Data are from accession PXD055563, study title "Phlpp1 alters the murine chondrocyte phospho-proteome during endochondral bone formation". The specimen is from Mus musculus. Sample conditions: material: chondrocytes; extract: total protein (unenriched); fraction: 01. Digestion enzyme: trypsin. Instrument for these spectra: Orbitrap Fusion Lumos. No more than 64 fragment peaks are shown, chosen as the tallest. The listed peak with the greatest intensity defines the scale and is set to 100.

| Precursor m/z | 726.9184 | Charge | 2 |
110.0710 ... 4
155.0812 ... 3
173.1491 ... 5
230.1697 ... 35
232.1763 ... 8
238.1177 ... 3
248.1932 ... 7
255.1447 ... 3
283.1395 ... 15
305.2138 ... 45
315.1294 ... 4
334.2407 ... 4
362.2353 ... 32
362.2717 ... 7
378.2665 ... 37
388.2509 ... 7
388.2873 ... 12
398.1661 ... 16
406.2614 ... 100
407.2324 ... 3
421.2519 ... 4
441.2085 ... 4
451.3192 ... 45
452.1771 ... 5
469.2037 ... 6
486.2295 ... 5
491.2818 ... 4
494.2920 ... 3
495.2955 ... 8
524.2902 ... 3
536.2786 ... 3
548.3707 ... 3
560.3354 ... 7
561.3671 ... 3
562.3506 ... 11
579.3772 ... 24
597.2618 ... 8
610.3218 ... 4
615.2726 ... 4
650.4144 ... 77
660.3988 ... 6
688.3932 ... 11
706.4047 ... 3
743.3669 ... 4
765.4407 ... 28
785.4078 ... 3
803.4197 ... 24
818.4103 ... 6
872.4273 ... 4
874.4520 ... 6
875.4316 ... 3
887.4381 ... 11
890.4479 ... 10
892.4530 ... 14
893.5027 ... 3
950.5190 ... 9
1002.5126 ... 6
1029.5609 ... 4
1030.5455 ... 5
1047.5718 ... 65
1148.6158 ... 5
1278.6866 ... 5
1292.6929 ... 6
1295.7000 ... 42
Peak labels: b1 at 406.2614, y3 at 650.4144, y7 at 1047.5718, y1 at 451.3192, intact tag at 305.2138, a1 at 378.2665, y4 at 765.4407, y2 at 579.3772, b5 at 803.4197, internal PGQN[+0.9840] at 398.1661, internal PGQ at 283.1395, y2-NH3 at 562.3506, b4 at 688.3932, y6 at 950.5190, internal PGQN[+0.9840]AQ at 597.2618, b3 at 560.3354, internal PGQN[+0.9840]A at 469.2037, b6 at 874.4520, b7 at 1002.5126, a4 at 660.3988, y7-NH3 at 1030.5455, internal QN[+0.9840]A at 315.1294, y7^2 at 524.2902, b5-H2O at 785.4078, y5 at 893.5027, internal PG at 155.0812, y2-H2O at 561.3671
Match: [+304.2071]-TPGQN[+0.9840]AQK[+304.2071] (confident, 99%)
Monoisotopic mass: 1451.8229 Da
Backbone bonds with an ion: 7 of 7
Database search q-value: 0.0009
Neutral mass: 1451.822 Da
Order not shown by the fragments: none